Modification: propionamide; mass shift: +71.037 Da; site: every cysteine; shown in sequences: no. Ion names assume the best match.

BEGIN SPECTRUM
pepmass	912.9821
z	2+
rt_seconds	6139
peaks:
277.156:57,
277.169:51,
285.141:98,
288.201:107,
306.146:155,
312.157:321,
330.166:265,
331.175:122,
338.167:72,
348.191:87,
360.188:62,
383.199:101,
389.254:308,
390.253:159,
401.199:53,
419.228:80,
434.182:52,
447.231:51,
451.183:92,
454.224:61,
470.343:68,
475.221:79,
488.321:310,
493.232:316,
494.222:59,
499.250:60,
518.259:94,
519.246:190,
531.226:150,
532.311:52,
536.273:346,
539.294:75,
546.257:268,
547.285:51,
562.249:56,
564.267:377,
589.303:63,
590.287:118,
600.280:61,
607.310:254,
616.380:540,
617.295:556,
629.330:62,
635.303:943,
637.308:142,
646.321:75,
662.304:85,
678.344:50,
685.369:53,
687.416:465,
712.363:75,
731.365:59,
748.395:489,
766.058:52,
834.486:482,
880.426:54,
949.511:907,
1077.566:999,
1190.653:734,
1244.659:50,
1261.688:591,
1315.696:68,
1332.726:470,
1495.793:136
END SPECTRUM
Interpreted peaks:
| m/z | ion |
|---|---|
| 288.201 | y2 +LR |
| 389.254 | y3 +T |
| 488.321 | y4 +V |
| 616.380 | y5 +Q |
| 687.416 | y6 +A |
| 834.486 | y7 +F |
| 949.511 | y8 +D |
| 1077.566 | y9 +Q |
| 539.294 | y9(2+) |
| 1190.653 | y10 +L |
| 1261.688 | y11 +A |
| 1332.726 | y12 +A |
| 1495.793 | y13 +Y |
| 330.166 | b3 +N(deam)TI |
| 493.232 | b4 +Y |
| 564.267 | b5 +A |
| 635.303 | b6 +A |
| 748.395 | b7 +L |
| 1244.659 | y11-17 |
| 1315.696 | y12-17 |
| 312.157 | b3-18 |
| 475.221 | b4-18 |
| 546.257 | b5-18 |
| 617.295 | b6-18 |
| 731.365 | b7-17 |
| 536.273 | a5 |
| 607.310 | a6 |
| 277.156 | int IY |
| 306.146 | int YAA |
| 348.191 | int IYA |
| 419.228 | int IYAA |
Peptide call: N(deam)TIYAALQDFAQVTLR (firm, 98%)
Modifications: deamidation on N1
Chemical formula: C82H129N21O26
Theoretical neutral mass: 1823.9418 Da
Precursor mass error: +4.3 ppm
Intensity explained: 80%
Protein's organism: Homo sapiens
Stretches of unproven order: N1-I3, L15-R16

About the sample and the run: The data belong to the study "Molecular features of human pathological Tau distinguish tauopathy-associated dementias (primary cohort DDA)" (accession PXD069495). In terms of species, the sample is from Homo sapiens. Recorded for this sample: material: cerebral cortex; clinical group: chronic traumatic encephalopathy; extract: sarkosyl-insoluble fraction. Proteins were digested with trypsin. Source instrument: timsTOF Pro.